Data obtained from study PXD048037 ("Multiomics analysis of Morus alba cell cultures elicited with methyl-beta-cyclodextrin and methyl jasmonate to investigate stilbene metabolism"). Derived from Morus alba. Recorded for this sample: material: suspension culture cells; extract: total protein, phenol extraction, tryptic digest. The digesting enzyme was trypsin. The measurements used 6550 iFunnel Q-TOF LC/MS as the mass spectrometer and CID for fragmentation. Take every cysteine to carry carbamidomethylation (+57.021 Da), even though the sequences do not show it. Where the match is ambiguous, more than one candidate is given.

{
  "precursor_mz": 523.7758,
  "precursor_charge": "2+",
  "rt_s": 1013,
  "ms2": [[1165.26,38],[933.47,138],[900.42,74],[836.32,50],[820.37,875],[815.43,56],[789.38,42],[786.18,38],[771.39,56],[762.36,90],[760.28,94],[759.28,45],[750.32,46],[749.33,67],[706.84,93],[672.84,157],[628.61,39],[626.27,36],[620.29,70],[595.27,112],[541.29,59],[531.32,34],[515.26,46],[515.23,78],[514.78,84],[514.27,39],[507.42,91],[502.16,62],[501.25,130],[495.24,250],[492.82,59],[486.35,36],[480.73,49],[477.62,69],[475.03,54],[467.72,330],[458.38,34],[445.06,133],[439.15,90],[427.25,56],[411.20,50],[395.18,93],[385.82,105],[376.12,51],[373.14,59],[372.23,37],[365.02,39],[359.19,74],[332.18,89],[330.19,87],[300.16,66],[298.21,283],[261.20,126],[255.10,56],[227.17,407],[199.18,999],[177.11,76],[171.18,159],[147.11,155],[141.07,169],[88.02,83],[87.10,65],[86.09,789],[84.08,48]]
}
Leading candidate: LLAENEETK (0.90)
Chemical formula: C44H75N11O18 | Monoisotopic mass: 1045.5292 Da | Cleavages seen: 5 of 8 | From protein: Peroxisomal and mitochondrial division factor 2 (L484_021397, W9RHF1) | Observed mass: 1045.537 Da
Ion assignments:
86.09 → Imm-L/I
147.11 → y1
199.18 → a2
227.17 → b2
298.21 → b3
359.19 → y3-H2O
373.14 → int. ENE
427.25 → b4
514.78 → precursor-H2O++
515.26 → precursor-NH3++
541.29 → b5
620.29 → y5
749.33 → y6
820.37 → y7
900.42 → b8